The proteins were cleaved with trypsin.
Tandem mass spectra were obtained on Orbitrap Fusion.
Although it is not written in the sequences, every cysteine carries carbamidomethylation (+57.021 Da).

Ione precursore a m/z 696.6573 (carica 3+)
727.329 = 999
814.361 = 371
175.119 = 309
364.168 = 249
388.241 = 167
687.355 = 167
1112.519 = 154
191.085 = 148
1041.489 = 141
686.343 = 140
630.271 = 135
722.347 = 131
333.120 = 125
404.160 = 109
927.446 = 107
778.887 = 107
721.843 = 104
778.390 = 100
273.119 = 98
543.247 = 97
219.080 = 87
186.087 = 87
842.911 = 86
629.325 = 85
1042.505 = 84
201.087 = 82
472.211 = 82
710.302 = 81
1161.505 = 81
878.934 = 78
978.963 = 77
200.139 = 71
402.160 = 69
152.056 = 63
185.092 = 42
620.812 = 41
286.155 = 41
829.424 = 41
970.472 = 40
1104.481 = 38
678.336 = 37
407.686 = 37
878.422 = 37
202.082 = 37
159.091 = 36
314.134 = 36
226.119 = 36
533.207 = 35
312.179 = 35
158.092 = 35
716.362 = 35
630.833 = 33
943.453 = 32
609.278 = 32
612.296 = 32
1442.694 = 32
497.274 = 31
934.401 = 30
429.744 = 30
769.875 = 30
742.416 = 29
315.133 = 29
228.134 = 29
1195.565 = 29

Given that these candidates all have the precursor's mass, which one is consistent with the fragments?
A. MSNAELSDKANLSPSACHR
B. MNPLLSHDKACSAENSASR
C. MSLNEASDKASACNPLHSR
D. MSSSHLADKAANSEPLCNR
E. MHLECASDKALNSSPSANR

Final answer: A, MSNAELSDKANLSPSACHR. b and y ions that find a matching peak: 25 for A, 2 for B, 9 for C, 3 for D and 2 for E.

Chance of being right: 99%
Ion assignments: 175.119 (y1 +R), 312.179 (y2 +H), 472.211 (y3 +C), 543.247 (y4 +A), 630.271 (y5 +S), 727.329 (y6 +P), 364.168 (y6++), 814.361 (y7 +S), 407.686 (y7++), 927.446 (y8 +L), 1041.489 (y9 +N), 1112.519 (y10 +A), 620.812 (y11++ +K), 678.336 (y12++ +D), 1442.694 (y13 +S), 721.843 (y13++), 778.390 (y14++ +L), 842.911 (y15++ +E), 878.422 (y16++ +A), 978.963 (y18++ +SN), 219.080 (b2 +MS), 333.120 (b3 +N), 404.160 (b4 +A), 533.207 (b5 +E), 1161.505 (b11), 158.092 (y1-NH3), 710.302 (y6-NH3), 612.296 (y11-NH3++), 769.875 (y14-NH3++), 191.085 (a2), 185.092 (internal-SP), 186.087 (internal-NA), 200.139 (internal-KA), 201.087 (internal-AE), 202.082 (internal-SN), 228.134 (internal-NL), 273.119 (internal-SNA), 402.160 (internal-SNAE), 722.347 (y13++ isotope), 778.887 (y14++ isotope)